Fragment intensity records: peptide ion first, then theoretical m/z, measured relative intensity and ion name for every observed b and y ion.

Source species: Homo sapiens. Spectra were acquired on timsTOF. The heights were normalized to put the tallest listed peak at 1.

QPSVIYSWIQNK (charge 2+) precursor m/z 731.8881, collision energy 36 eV
261.156/0.541 = y2,
389.214/0.389 = y3,
412.219/0.448 = b4,
502.298/0.342 = y4,
525.303/0.193 = b5,
688.366/0.416 = b6,
688.378/0.103 = y5,
775.398/0.386 = b7,
775.410/1.000 = y6,
938.473/0.329 = y7,
961.478/0.109 = b8,
1051.557/0.386 = y8,
1150.625/0.122 = y9,
1202.620/0.141 = b10,
1237.658/0.090 = y10

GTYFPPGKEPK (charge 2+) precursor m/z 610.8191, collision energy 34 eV
322.140/0.379 = b3,
469.208/0.438 = b4,
655.377/0.542 = y6,
752.430/0.987 = y7,
899.499/1.000 = y8,
977.473/0.392 = b9

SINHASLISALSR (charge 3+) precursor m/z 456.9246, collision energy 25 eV
262.151/0.332 = y2,
375.235/0.364 = y3,
446.272/0.387 = y4,
452.225/0.465 = b4,
523.262/0.332 = b5,
533.304/0.889 = y5,
610.294/0.267 = b6,
646.388/0.507 = y6,
723.378/1.000 = b7,
836.462/0.378 = b8,
923.495/0.240 = b9,
994.532/0.327 = b10